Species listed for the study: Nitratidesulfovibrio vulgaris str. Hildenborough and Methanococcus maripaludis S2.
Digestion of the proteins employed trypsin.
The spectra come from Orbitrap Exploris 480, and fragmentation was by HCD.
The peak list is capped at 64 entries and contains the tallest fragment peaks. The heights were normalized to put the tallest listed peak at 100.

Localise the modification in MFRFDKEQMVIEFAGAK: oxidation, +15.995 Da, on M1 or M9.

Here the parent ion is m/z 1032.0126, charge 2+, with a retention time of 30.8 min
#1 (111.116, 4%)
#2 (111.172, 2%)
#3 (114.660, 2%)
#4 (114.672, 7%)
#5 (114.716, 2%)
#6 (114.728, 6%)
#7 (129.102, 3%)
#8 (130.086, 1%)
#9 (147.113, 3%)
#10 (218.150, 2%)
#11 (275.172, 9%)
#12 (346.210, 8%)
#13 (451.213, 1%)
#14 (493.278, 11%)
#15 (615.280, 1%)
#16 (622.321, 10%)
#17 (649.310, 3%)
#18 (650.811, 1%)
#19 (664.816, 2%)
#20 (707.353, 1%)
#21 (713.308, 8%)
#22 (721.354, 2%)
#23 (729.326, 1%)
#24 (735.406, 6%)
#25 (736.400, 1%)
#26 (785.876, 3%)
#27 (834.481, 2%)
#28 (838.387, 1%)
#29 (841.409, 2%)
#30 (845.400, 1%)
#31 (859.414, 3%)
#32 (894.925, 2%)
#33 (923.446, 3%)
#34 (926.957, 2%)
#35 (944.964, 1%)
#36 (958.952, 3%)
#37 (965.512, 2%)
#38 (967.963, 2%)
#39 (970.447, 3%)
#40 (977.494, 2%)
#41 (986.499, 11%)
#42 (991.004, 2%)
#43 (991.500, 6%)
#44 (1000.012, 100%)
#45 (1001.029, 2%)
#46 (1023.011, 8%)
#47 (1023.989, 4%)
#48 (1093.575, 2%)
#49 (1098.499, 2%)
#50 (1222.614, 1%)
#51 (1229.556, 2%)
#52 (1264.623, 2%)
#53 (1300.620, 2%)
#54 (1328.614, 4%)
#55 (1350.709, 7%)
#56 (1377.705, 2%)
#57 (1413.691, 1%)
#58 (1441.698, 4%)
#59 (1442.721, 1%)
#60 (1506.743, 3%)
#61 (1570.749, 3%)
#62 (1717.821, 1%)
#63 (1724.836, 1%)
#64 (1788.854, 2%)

M(+15.99)FRFDKEQMVIEFAGAK, with M1 as the site. The site that agrees with b5 at 713.308, b7 at 970.447 and y12 at 1350.709 is M1 and not M9.

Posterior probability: 99%
Ions assigned: 129.102 (y1-18) | 130.086 (y1-17) | 147.113 (y1) | 218.150 (y2) | 275.172 (y3) | 346.210 (y4) | 451.213 (b3) | 493.278 (y5) | 615.280 (b9(2+)) | 622.321 (y6) | 649.310 (b5-64) | 664.816 (b10(2+)) | 713.308 (b5) | 721.354 (b11(2+)) | 735.406 (y7) | 785.876 (b12(2+)) | 834.481 (y8) | 841.409 (b6) | 859.414 (b13(2+)) | 894.925 (b14(2+)) | 923.446 (b15(2+)) | 958.952 (b16(2+)) | 965.512 (y9) | 970.447 (b7) | 1000.012 (parent-64(2+)) | 1023.011 (parent-18(2+)) | 1093.575 (y10) | 1098.499 (b8) | 1222.614 (y11) | 1229.556 (b9) | 1264.623 (b10-64) | 1300.620 (a10) | 1328.614 (b10) | 1350.709 (y12) | 1377.705 (b11-64) | 1441.698 (b11) | 1506.743 (b12-64) | 1570.749 (b12) | 1717.821 (b13) | 1788.854 (b14)